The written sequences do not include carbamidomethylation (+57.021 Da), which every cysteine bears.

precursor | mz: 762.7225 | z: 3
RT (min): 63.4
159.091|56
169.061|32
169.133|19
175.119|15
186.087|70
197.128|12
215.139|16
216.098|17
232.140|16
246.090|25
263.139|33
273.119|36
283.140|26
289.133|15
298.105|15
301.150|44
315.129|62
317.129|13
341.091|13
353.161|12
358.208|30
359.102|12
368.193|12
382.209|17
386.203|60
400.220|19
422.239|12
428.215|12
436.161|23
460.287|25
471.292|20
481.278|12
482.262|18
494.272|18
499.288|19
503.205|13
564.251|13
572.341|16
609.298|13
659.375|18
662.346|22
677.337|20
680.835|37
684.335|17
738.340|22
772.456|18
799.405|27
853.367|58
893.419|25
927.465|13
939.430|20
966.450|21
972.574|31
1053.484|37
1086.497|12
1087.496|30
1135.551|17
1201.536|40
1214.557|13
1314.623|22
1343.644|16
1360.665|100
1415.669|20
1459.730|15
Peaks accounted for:
422.239  y3+ +FQK
684.335  y5+ +FD
1135.551  y9+
1360.665  y11+ +PQ
680.835  y11++
1459.730  y12+ +V
186.087  b2+ +GQ
315.129  b3+ +E
428.215  b4+ +I
1343.644  y11-NH3+
169.061  b2-NH3+
298.105  b3-NH3+
400.220  a4+
283.140  int VNS-H2O
301.150  int VNS
564.251  int PQSNH
677.337  int PQSNHI
Best hit: GQEIVNSVVPQSNHIFDFQK
Assignment confidence: 0.90
Other possibilities: none in contention
Modifications: none; Precursor error: +0.7 ppm; Intensity explained: 33%; Cleavages seen: 8 of 19; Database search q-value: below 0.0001
Likely also present: GMGAWPSWTLNCQHSDTLAR/3 at m/z 763.35, with y1+ 175.119, b3+ 246.090, b4+ 317.129, y4+ 460.287, b5+ 503.205, y6+ 662.346, y7+ 799.405, y8+ 927.465, b10+ 1087.496, b11+ 1201.536, y11+ 1314.623, y12+ 1415.669

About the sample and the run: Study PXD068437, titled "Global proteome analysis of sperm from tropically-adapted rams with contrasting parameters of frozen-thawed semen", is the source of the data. The biological source of the sample is Ovis aries. Experimental condition: strain: hair sheep. Digestion was done with trypsin. The mass spectrometer was Q Exactive Plus.